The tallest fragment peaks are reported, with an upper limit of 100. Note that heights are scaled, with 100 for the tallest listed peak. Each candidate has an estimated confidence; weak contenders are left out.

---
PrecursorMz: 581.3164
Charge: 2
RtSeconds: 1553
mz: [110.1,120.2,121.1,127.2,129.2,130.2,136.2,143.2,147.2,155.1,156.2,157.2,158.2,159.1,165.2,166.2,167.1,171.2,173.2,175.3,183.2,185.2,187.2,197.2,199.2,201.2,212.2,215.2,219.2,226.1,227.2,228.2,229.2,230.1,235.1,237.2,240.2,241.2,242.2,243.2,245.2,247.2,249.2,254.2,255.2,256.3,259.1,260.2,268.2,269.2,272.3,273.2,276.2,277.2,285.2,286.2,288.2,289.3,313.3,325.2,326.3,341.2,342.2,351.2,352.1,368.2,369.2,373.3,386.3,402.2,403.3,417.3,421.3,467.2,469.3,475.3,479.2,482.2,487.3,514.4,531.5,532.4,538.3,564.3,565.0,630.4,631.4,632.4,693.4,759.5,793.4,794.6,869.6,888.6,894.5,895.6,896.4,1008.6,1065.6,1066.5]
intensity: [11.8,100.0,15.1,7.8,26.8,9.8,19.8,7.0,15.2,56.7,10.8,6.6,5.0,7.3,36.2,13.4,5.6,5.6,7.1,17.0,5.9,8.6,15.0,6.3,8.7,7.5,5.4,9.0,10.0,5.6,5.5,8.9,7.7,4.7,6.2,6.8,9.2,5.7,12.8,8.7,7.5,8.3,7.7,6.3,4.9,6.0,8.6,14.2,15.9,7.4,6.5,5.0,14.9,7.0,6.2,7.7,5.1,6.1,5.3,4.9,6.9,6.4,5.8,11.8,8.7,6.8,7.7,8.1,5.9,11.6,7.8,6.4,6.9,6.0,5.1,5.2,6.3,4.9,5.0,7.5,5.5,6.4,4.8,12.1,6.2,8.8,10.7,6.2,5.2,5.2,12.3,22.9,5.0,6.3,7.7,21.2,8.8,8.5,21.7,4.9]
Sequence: PGLTYVELNR
Conf.: 0.99
Chemical formula: C52H84N14O16
Error: -0.6 ppm
Matched intensity: 21%
Cleavages seen: 8 of 9
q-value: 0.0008
Species: Apis mellifera
Assigned peaks:
175.3	y1
289.3	y2
402.2	y3
630.4	y5
793.4	y6
894.5	y7
155.1	b2
268.2	b3
369.2	b4
532.4	b5
631.4	b6
351.2	b4-H2O
127.2	a2
240.2	a3
341.2	a4
136.2	immonium Y

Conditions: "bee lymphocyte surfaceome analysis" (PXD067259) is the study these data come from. Species sampled: Apis mellifera. The study maps the cell surface proteome (surfaceome) of honey bee hemocytes to catalogue proteins that mediate immune cell interactions. Hemocytes were shaved with trypsin to release surface peptides, which were analysed by shotgun proteomics alongside transcriptomics. Peptides were produced with trypsin as the protease. The measurements used Orbitrap Exploris 240 as the mass spectrometer and HCD for fragmentation. Expect fragment mass errors of up to 0.5 m/z.